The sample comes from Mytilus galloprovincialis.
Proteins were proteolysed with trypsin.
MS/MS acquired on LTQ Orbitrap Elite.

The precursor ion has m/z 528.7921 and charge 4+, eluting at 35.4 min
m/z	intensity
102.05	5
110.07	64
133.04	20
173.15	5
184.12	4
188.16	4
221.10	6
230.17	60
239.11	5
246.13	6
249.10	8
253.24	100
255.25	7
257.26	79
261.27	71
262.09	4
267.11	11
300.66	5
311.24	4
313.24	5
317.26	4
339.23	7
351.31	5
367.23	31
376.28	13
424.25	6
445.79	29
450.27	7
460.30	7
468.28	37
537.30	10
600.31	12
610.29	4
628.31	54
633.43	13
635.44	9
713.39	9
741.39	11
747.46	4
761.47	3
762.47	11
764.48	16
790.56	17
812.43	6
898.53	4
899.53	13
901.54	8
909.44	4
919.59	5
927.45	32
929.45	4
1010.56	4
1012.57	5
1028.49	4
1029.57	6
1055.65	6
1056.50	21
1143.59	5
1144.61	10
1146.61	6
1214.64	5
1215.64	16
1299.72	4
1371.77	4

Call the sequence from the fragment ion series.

Given a precursor m/z of 528.7921 and a charge of 4+, the neutral mass equals 2111.139 Da.

For the y series, read from the C-terminus and start from water plus a proton (19.018):
y1 376.28: +357.26 = K(+229.16)
y3 790.56: +414.28 = a gap, perhaps G + K(+229.16)
y4 919.59: +129.03 = E
y ion 1371.77: +452.18 = a stretch of undetermined residues
Gap between the last y ion and the whole peptide (MH+): 740.38 = a stretch of undetermined residues

Series: b; read from: N-terminus; start: a proton (1.007):
b1 367.23: +366.22 = H with the terminal +229.16
b2 468.28: +101.05 = T
b3 628.31: +160.03 = C(+57.02)
b4 741.39: +113.08 = L/I
b5 812.43: +71.04 = A
b6 927.45: +115.02 = D
b7 1056.50: +129.05 = E

Given the precursor mass, the b ion at 1056.50 and the y ion at 919.59 break bonds that are 137.06 apart: H

Combined: [TMT6plex]-HTC[Carbamidomethyl]LADEHE<gap 414.28>K[TMT6plex]. These steps give only the mass of each gap. L stands for leucine or isoleucine, which have the same mass.

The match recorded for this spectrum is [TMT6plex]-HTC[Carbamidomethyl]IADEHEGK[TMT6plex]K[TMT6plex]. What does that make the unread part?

GK[TMT6plex] accounts for the 414.28 gap (calc. 414.279).
Its calculated mass is 2111.140 Da, and the precursor gives 2111.139.

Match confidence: confident
Fragment assignments:
mz,ion
102.05,imm. E
110.07,imm. H
133.04,imm. C(cam)
184.12,b1²⁺
230.17,intact tag
339.23,a1
367.23,b1
376.28,y1
450.27,b2-H2O
460.30,y4²⁺
468.28,b2
600.31,a3
610.29,b3-H2O
628.31,b3
713.39,a4
741.39,b4
790.56,y3
812.43,b5
909.44,b6-H2O
919.59,y4
927.45,b6
1056.50,b7
1371.77,y8